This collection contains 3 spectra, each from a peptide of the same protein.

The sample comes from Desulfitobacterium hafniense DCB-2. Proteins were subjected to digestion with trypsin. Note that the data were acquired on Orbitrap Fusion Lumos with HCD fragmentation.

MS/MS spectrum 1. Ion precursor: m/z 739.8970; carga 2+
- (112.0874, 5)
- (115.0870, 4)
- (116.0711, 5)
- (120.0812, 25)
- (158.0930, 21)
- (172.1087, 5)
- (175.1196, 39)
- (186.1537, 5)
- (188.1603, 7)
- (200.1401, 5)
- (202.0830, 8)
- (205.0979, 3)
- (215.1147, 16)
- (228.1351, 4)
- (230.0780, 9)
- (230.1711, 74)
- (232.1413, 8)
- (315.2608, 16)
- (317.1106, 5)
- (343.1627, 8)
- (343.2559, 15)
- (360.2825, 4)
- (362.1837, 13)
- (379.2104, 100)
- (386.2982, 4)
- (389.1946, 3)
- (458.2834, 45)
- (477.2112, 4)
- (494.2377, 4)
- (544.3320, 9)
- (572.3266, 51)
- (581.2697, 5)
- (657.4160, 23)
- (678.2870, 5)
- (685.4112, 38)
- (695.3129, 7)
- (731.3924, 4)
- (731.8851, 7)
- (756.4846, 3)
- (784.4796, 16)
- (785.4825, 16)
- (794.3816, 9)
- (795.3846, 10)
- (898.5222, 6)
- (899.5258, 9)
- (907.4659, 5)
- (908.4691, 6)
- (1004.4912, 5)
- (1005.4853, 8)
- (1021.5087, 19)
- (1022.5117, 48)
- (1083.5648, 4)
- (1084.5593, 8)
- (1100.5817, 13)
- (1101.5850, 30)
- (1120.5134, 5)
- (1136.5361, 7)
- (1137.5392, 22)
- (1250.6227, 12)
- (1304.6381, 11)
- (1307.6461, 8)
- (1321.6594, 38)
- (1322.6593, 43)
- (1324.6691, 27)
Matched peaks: 112.0874: immonium R-NH3; 120.0812: immonium F; 158.0930: y1-NH3; 175.1196: y1; 200.1401: internal-NI-CO; 202.0830: internal-NS; 205.0979: internal-FG; 215.1147: y2-NH3; 228.1351: internal-NI; 230.0780: internal-DN; 230.1711: cleaved tag; 232.1413: y2; 315.2608: a1; 317.1106: internal-NSD; 343.1627: internal-DNI; 343.2559: b1; 362.1837: y3-NH3; 379.2104: y3; 458.2834: b2; 477.2112: y4-NH3; 494.2377: y4; 544.3320: a3; 572.3266: b3; 581.2697: y5; 657.4160: a4; 678.2870: y6-NH3; 685.4112: b4; 695.3129: y6; 756.4846: a5; 784.4796: b5; 785.4825: b5 13C; 794.3816: y7; 898.5222: b6; 907.4659: y8; 1004.4912: y9-NH3; 1021.5087: y9; 1083.5648: b8-NH3; 1100.5817: b8; 1136.5361: y10
Sequence: (+229.16)-LDNIVNSDFGR (confident, 99%)

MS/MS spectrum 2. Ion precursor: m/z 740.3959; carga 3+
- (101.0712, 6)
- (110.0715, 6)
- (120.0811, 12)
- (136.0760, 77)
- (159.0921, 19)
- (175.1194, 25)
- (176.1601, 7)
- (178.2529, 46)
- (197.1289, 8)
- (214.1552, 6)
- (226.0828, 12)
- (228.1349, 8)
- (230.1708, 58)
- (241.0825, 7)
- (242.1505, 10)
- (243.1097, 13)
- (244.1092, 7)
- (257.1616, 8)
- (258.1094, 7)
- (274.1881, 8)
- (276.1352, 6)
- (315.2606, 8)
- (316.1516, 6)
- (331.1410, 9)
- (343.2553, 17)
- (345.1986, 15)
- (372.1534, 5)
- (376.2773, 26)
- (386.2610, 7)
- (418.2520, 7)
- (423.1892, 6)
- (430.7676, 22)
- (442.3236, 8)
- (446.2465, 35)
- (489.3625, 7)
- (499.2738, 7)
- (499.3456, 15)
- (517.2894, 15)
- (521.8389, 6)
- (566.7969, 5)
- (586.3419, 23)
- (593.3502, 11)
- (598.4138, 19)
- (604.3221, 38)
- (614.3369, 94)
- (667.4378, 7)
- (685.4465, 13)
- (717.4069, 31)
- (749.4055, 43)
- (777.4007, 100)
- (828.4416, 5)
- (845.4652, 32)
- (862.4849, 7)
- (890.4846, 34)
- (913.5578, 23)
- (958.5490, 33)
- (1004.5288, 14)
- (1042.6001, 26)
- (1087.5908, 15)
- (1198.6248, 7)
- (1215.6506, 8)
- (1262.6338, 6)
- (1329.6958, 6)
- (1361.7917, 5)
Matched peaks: 101.0712: immonium Q; 136.0760: immonium Y; 159.0921: immonium W; 175.1194: y1; 214.1552: internal-LQ-CO; 228.1349: internal-LN; 230.1708: cleaved tag; 242.1505: internal-LQ; 243.1097: internal-NQ; 244.1092: internal-GW; 257.1616: y2-NH3; 258.1094: internal-QE; 274.1881: y2; 331.1410: internal-SGW; 345.1986: b1; 372.1534: internal-NQE; 418.2520: a2; 446.2465: b2; 517.2894: y4; 586.3419: a4; 604.3221: y5; 614.3369: b4; 717.4069: y6; 749.4055: a5; 777.4007: b5; 828.4416: y7-NH3; 845.4652: y7; 862.4849: a6; 890.4846: b6; 958.5490: y8; 1004.5288: b7; 1087.5908: y9; 1198.6248: y10-NH3; 1215.6506: y10; 1329.6958: y11
Sequence: (+229.16)-DTPAYLNQELQISGWVR (confident, 99%)

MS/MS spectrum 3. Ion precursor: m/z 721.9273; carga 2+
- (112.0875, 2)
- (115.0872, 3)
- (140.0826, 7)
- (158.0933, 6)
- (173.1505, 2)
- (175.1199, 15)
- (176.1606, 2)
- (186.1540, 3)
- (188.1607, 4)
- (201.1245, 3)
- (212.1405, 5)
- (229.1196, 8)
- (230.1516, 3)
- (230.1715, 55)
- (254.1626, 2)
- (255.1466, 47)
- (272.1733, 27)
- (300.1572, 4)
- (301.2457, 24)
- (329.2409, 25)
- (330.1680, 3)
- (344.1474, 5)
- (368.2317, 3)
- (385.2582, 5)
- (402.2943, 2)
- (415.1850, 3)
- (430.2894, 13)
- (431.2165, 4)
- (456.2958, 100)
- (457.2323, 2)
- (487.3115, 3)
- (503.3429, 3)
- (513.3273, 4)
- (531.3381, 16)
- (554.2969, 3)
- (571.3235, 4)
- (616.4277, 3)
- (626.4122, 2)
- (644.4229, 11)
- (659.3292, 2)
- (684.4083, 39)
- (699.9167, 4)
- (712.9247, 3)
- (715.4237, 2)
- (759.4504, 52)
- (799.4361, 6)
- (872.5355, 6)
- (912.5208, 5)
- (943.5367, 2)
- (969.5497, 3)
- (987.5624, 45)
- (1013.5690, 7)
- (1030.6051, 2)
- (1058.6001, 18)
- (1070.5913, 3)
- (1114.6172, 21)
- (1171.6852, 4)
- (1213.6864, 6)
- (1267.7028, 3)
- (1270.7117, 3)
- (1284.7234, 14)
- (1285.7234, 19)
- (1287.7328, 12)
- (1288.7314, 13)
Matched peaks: 112.0875: immonium R-NH3; 158.0933: y1-NH3; 175.1199: y1; 201.1245: internal-LD-CO; 229.1196: internal-LD; 230.1715: cleaved tag; 254.1626: y2-H2O; 255.1466: y2-NH3; 272.1733: y2; 300.1572: internal-LDA; 301.2457: a1; 329.2409: b1; 330.1680: internal-TLD; 344.1474: internal-DLD; 368.2317: y3-NH3; 385.2582: y3; 402.2943: a2; 415.1850: internal-DLDA; 430.2894: b2; 431.2165: internal-TTLD; 456.2958: y4; 457.2323: internal-LDLD; 503.3429: a3; 513.3273: b3-H2O; 531.3381: b3; 554.2969: y5-NH3; 571.3235: y5; 616.4277: a4; 626.4122: b4-H2O; 644.4229: b4; 684.4083: y6; 712.9247: p-H2O++; 759.4504: b5; 799.4361: y7; 872.5355: b6; 912.5208: y8; 969.5497: b7-H2O; 987.5624: b7; 1013.5690: y9; 1030.6051: a8; 1058.6001: b8; 1114.6172: y10; 1171.6852: b9
Sequence: (+229.16)-VTTLDLDALPR (confident, 99%)

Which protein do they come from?
Asparagine--tRNA ligase (asnS, Q24MK1).

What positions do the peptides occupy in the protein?
DTPAYLNQELQISGWVR (12-28), VTTLDLDALPR (176-186), LDNIVNSDFGR (297-307).

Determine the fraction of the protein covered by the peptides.
covered=39; length=463 residues; coverage=8%